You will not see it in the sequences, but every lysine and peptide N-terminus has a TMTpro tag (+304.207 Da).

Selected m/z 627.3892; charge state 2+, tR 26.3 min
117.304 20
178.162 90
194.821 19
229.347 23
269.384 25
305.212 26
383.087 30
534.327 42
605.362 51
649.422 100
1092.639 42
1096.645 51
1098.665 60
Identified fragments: none
Top hit: unassigned
Neutral mass: 1252.764 Da

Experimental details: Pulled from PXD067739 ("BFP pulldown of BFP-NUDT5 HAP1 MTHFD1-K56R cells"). organism=Homo sapiens. Experimental condition: strain: HAP1; material: cells; genotype: MTHFD1 K56R; extract: BFP pulldown. The protease used was trypsin. Recorded with HCD fragmentation (instrument: Orbitrap Fusion Lumos).